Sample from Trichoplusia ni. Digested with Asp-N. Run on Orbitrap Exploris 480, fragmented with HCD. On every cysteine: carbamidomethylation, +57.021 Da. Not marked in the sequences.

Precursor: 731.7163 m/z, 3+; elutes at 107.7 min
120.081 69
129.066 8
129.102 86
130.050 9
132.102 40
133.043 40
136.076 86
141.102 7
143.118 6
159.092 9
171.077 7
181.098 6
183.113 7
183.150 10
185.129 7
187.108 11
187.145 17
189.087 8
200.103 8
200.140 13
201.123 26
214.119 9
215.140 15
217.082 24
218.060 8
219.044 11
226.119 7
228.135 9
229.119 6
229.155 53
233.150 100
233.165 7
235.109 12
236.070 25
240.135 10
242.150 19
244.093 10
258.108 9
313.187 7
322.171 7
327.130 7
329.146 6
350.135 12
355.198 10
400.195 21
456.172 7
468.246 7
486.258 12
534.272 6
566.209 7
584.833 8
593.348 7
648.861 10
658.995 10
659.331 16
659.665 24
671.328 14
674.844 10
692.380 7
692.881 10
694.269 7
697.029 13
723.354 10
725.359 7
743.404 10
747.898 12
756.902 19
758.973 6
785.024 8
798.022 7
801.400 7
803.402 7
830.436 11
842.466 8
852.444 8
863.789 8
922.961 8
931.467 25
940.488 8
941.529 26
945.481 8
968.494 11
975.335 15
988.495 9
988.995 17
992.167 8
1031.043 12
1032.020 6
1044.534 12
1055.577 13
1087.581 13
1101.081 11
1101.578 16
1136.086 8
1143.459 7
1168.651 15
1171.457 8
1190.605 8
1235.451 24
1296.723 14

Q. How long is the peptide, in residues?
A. Peptide length = 19 residues.

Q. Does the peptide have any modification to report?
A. None.

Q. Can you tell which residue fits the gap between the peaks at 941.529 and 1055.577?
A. For a gap of 114.048, the match is asparagine (N), with residue mass 114.043.

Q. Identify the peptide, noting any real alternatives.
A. DEKLKDIVNLQSEFSDVTL (99%)

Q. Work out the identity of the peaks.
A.
- 132.102: y1
- 233.150: y2
- 534.272: y5
- 486.258: b4
- 842.466: b7
- 941.529: b8
- 1055.577: b9
- 1168.651: b10
- 584.833: b10++
- 1296.723: b11
- 648.861: b11++
- 692.380: b12++
- 756.902: b13++
- 830.436: b14++
- 931.467: b16++
- 215.140: y2-H2O
- 1031.043: y18-NH3++
- 468.246: b4-H2O
- 747.898: b13-H2O++
- 922.961: b16-NH3++
- 217.082: a2
- 350.135: int FSD
- 120.081: imm F
- 692.881: b12++ M+1

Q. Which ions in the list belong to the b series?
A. b4, b7, b8, b9, b10, b11, b12, b13, b14 and b16.

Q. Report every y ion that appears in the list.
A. y1, y2 and y5.

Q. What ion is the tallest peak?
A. The peak at m/z 233.150 is y2: the last 2 residues (TL), charge 1+.